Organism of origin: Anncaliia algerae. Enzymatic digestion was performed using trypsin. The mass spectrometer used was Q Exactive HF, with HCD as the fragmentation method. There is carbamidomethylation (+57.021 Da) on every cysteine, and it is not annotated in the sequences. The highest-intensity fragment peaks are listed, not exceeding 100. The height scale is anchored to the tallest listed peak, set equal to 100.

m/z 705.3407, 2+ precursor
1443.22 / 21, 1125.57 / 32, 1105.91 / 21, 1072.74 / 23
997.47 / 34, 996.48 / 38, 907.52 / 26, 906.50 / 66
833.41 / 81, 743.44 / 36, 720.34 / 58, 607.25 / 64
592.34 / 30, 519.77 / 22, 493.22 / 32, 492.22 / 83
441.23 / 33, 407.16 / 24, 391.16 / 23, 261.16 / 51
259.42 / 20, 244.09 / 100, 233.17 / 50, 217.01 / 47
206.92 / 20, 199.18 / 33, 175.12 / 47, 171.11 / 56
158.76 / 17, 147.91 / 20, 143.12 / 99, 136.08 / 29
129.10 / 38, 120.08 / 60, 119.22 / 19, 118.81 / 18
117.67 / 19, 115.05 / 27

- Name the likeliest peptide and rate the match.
  GIDQYLIDMGER
Conf.: confident

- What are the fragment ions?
  136.08 immonium Y, 143.12 a2, 171.11 b2, 175.12 y1, 407.16 int. DQY, 492.22 y4, 607.25 y5, 720.34 y6, 833.41 y7, 996.48 y8
Likely also present: GGEFIYENVLLR, 2+, precursor 705.38. Ions: 115.05 b2, 244.09 b3, 391.16 b4, 743.44 y6, 906.50 y7